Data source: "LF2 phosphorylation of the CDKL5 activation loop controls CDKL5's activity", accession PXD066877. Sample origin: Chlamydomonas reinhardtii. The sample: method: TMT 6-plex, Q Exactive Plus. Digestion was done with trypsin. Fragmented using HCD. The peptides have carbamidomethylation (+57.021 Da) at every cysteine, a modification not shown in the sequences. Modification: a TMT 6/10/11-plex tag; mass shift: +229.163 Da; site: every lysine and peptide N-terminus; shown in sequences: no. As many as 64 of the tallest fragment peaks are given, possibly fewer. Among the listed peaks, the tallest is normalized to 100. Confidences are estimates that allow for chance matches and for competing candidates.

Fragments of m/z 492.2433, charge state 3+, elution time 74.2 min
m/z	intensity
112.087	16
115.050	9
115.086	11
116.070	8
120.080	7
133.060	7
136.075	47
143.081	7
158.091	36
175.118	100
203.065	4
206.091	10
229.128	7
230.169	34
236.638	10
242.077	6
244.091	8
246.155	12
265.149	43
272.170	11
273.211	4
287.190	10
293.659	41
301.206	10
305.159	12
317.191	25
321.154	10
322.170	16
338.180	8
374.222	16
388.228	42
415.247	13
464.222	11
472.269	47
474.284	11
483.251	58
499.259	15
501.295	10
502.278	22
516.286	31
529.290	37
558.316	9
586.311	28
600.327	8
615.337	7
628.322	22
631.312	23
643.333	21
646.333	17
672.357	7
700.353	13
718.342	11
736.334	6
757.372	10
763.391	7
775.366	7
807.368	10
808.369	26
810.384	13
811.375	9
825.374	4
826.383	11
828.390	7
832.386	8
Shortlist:
* AGGGGGGGGSDQAAAR	secure
Precursor error: -2.9 ppm
Bonds covered: 14 of 15
From protein: Calponin-homology (CH) domain-containing protein (CHLRE_16g680232v5, A0A2K3CU18)
Taxon: Chlamydomonas reinhardtii
Measured neutral mass: 1473.708 Da
Explained peaks:
* 112.087 = imm R-NH3
* 115.050 = int GG
* 115.086 = int AA-CO
* 143.081 = int AA
* 158.091 = y1-NH3
* 175.118 = y1
* 203.065 = int SD
* 229.128 = y2-NH3
* 230.169 = intact tag
* 244.091 = int DQ
* 246.155 = y2
* 273.211 = a1
* 301.206 = b1
* 317.191 = y3
* 388.228 = y4
* 415.247 = b3
* 472.269 = b4
* 499.259 = y5-NH3
* 501.295 = a5
* 516.286 = y5
* 529.290 = b5
* 558.316 = a6
* 586.311 = b6
* 615.337 = a7
* 631.312 = y6
* 643.333 = b7
* 672.357 = a8
* 700.353 = b8
* 718.342 = y7
* 757.372 = b9
* 775.366 = y8
* 832.386 = y9